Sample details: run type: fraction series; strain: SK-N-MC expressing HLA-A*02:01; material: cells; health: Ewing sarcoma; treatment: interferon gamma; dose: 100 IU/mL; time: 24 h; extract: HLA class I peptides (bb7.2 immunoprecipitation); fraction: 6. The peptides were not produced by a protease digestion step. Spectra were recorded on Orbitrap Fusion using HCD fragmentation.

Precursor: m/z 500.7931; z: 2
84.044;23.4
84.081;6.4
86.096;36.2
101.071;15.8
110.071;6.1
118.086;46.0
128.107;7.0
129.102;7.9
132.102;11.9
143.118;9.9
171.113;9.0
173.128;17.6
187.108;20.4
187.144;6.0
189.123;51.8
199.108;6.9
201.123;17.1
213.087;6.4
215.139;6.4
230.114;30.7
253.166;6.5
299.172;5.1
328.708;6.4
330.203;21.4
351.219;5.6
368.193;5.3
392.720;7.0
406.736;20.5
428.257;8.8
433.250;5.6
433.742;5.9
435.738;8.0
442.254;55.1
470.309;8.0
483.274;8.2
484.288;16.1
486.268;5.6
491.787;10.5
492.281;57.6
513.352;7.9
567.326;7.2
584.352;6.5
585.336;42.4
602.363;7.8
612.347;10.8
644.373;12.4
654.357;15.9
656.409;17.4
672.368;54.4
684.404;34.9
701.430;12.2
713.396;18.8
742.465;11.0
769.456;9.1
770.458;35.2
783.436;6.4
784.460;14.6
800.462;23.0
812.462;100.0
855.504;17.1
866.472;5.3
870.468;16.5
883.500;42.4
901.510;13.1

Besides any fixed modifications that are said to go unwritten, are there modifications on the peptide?
No, there is none to report.

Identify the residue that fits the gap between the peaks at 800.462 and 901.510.
It works out to 101.048, which fits threonine (T) (residue mass 101.048).

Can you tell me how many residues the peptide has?
The peptide is 9 residues long.

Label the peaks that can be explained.
y1 at 118.086, y2 at 189.123, y7 at 800.462, y8 at 901.510, b2 at 201.123, b4 at 470.309, b5 at 585.336, b6 at 684.404, b7 at 812.462, b7²⁺ at 406.736, b8 at 883.500, b8²⁺ at 442.254, y2-H2O at 171.113, y3-H2O at 299.172, y7-NH3 at 783.436, b5-H2O at 567.326, b8-NH3 at 866.472, b8-H2O²⁺ at 433.250, b8-NH3²⁺ at 433.742, a2 at 173.128, a6 at 656.409, a8 at 855.504, p-H2O²⁺ at 491.787, p-NH3²⁺ at 492.281, int. TL-CO at 187.144, int. TL at 215.139, int. LRDV at 484.288, int. TLRD at 486.268, Imm-Q-NH3 at 84.044, Imm-L/I at 86.096, Imm-Q at 101.071

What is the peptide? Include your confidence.
VTLRDVQAV
ID confidence: 0.99
Not ruled out: n/a

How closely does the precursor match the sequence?
m/z calculated: 500.7929. Resulting error: +0.4 ppm.

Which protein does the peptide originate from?
RNA exonuclease 1 homolog (REXO1, Q8N1G1), residues 1120 to 1128.

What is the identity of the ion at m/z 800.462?
Identity of m/z 800.462: y7 - the last 7 residues (LRDVQAV), charge 1+.

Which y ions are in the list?
y1, y2, y7 and y8.